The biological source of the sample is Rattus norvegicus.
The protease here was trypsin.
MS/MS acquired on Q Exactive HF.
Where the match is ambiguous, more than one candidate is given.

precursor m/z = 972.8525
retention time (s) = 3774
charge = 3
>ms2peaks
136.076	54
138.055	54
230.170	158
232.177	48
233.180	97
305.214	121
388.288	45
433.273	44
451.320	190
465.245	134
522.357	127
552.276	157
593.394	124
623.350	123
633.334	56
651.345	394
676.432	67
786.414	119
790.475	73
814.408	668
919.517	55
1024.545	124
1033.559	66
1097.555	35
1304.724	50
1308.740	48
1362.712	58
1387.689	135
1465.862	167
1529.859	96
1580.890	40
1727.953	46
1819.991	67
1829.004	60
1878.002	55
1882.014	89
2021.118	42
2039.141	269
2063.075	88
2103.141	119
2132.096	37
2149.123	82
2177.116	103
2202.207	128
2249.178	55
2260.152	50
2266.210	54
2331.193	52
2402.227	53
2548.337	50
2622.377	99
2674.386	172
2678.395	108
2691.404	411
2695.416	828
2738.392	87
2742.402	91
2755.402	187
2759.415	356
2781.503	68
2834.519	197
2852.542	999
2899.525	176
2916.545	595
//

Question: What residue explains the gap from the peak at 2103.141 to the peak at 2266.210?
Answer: Observed 163.069, residue mass 163.063, matched to tyrosine (Y).

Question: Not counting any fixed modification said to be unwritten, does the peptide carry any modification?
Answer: Yes, it is modified: a TMTpro tag on the N-terminus, carbamidomethylation on C1, a TMTpro tag on K10, oxidation on M14 and a TMTpro tag on K17.

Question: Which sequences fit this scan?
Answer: [TMTpro]-C[Carbamidomethyl]SVYPLTFDK[TMTpro]NENM[Oxidation]AAK[TMTpro]
Estimated probability: 0.99

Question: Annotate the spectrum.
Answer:
451.320,y1 +K[TMTpro]
522.357,y2 +A
593.394,y3 +A
1097.555,y7
1529.859,y8 +K[TMTpro]
2103.141,y13
2266.210,y14 +Y
465.245,b1 +[TMTpro]-C[Carbamidomethyl]
552.276,b2 +S
651.345,b3 +V
814.408,b4 +Y
1024.545,b6 +PL
1387.689,b9 +TFD
1819.991,b10 +K[TMTpro]
2063.075,b12 +NE
2177.116,b13 +N
676.432,y4-CH4SO
790.475,y5-CH4SO
919.517,y6-CH4SO
1033.559,y7-CH4SO
1465.862,y8-CH4SO
1580.890,y9-CH4SO
1727.953,y10-CH4SO
1829.004,y11-CH4SO
2039.141,y13-CH4SO
2202.207,y14-CH4SO
2249.178,y14-NH3
633.334,b3-H2O
2260.152,b14-CH4SO
2331.193,b15-CH4SO
2402.227,b16-CH4SO
623.350,a3
786.414,a4
2149.123,a13
2916.545,prec
136.076,immonium Y
305.214,tag ion